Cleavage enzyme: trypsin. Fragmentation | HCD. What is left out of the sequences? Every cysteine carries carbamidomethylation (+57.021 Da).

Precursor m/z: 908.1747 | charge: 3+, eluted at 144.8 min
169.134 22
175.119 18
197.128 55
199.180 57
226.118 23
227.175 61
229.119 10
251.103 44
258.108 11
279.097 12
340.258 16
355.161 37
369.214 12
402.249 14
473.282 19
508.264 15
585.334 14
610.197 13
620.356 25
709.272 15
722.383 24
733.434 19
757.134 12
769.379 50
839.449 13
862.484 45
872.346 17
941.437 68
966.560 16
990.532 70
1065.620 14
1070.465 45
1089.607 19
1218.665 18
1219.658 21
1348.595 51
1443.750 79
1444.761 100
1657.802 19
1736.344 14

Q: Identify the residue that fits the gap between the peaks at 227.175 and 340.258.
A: That is a gap of 113.083, so it matches leucine or isoleucine (L/I) (residue mass 113.084).

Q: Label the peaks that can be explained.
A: y12 isotope = 1444.761 | y12 = 1443.750 | y8 = 990.532 | b2 = 227.175 | a2 = 199.180 | y7 = 862.484 | PQE internal = 355.161 | y5 = 620.356 | y12++ = 722.383 | PQ internal = 226.118 | y10 isotope = 1219.658 | y9 = 1089.607 | y4 = 473.282 | y6 = 733.434 | y10 = 1218.665 | y1 = 175.119 | b9 = 966.560 | b3 = 340.258 | b10 = 1065.620 | y3 = 402.249 | PTAV internal = 369.214 | QE internal = 258.108 | LD internal = 229.119

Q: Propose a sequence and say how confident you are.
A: ILILDEPTAVLTPQEVQELFANLR
Estimated confidence: 0.99

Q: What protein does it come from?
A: Sugar ABC transporter, ATP-binding protein (rbsA, Q6MQM1, Bdellovibrio bacteriovorus), residues 165 to 188.

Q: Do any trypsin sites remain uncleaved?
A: No.

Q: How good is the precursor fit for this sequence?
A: Taking 908.1724 as the calculated m/z, the error equals +2.6 ppm.

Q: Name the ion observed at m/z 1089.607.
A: m/z 1089.607 corresponds to y9, i.e. the last 9 residues (VQELFANLR), charge 1+.